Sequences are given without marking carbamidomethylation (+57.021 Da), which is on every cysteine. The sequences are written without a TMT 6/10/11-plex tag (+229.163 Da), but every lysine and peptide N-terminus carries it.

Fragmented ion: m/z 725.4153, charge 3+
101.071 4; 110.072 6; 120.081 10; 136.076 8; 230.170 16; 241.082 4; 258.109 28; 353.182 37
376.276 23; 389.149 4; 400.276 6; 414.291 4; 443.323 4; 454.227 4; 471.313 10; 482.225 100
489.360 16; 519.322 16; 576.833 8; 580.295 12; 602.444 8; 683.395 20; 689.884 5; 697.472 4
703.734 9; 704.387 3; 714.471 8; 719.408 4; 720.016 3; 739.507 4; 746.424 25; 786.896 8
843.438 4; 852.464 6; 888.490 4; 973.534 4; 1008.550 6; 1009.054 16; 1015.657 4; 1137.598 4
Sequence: GLAPDLPEDLYHLIK with a sodium ion in place of a proton (+21.982 Da) (unlocalised) [strong, 90%]
Observed mass: 2173.224 Da
What each peak is: 376.276 y1 | 489.360 y2 | 602.444 y3 | 739.507 y4 | 1015.657 y6 | 576.833 y7++ | 689.884 y9++ | 746.424 y10++ | 852.464 y12++ | 400.276 b2 | 471.313 b3 | 683.395 b5 | 786.896 b12++ | 843.438 b13++ | 719.408 precursor-H2O+++ | 110.072 H immonium | 136.076 Y immonium | 230.170 cleaved tag

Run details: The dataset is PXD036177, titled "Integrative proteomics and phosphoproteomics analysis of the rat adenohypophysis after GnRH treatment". Organism: Rattus norvegicus. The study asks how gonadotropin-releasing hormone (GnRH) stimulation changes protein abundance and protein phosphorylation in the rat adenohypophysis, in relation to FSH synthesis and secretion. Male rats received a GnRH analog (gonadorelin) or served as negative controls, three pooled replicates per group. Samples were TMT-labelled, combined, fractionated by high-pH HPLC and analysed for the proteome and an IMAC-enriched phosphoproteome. Sample conditions: material: adenohypophysis; multiplexed conditions: negative control and GnRH (gonadorelin) treated. Protease for the digest: trypsin. Spectra from Q Exactive HF, fragmentation method HCD.